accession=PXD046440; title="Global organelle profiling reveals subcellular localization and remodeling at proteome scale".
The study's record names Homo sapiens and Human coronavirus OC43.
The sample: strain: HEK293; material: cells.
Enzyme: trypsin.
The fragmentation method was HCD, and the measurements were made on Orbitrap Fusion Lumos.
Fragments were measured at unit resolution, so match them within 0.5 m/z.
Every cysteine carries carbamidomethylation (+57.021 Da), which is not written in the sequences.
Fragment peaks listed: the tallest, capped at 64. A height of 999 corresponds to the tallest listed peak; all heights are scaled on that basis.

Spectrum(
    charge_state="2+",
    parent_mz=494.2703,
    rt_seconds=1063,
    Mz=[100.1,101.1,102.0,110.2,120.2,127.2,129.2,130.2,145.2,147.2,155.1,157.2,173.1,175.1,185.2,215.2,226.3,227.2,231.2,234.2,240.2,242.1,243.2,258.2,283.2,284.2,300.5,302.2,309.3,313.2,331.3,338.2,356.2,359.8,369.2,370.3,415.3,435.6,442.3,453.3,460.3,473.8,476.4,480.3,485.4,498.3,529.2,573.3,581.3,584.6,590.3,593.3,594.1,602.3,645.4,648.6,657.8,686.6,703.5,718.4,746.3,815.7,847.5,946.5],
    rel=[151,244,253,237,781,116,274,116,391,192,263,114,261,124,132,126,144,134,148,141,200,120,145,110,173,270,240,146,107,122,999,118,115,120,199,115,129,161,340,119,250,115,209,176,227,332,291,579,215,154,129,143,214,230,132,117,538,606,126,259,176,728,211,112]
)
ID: ATEIIEPSK
Confidence: 0.99
Lower-ranked matches: none close
Formula: C43H74N10O16
Mass error: -2.4 ppm
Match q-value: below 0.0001
Protein: Broad substrate specificity ATP-binding cassette transporter ABCG2 (ABCG2, Q9UNQ0)
Taxon: Homo sapiens
Fragment ions:
129.2 → y(1)-H2O
145.2 → a(2)
147.2 → y(1)
155.1 → b(2)-H2O
173.1 → b(2)
234.2 → y(2)
284.2 → b(3)-H2O
302.2 → b(3)
313.2 → y(3)-H2O
331.3 → y(3)
415.3 → b(4)
460.3 → y(4)
485.4 → parent-H2O^2
573.3 → y(5)
686.6 → y(6)
815.7 → y(7)